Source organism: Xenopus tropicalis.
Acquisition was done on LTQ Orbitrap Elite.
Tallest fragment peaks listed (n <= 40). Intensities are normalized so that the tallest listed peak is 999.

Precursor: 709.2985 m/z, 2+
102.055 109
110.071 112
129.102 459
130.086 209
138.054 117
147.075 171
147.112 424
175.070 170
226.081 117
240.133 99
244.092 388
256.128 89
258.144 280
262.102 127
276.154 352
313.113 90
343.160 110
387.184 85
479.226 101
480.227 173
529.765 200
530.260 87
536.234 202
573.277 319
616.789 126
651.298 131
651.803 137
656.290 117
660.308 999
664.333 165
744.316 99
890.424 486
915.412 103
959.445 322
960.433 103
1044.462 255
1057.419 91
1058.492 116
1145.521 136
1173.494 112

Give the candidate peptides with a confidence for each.
1. SSSVS(ph)PEKMEEK, 0.99

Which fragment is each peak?
147.112	y1
276.154	y2
536.234	y4
664.333	y5
890.424	y7
1057.419	y8
175.070	b2
262.102	b3
129.102	y1-H2O
130.086	y1-NH3
258.144	y2-H2O
387.184	y3-H2O
959.445	y8-H3PO4
480.227	y8-H3PO4++
529.765	y9-H3PO4++
573.277	y10-H3PO4++
616.789	y11-H3PO4++
244.092	b3-H2O
343.160	b4-H2O
656.290	b7-H3PO4
915.412	b9-H3PO4
1044.462	b10-H3PO4
1173.494	b11-H3PO4
147.075	a2
660.308	prec-H3PO4++
744.316	PEKMEE internal
102.055	immonium E
530.260	y9-H3PO4++ M+1
960.433	y8-H3PO4 M+1

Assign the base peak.
m/z 660.308 is due to prec-H3PO4++, that is, the whole peptide after loss of phosphoric acid.

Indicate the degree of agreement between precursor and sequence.
Computed m/z 709.2995, giving -1.4 ppm error.

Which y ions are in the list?
y1, y2, y4, y5, y7 and y8.

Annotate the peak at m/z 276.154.
The peak at m/z 276.154 is assigned to y2, which represents the last 2 residues (EK), charge 1+.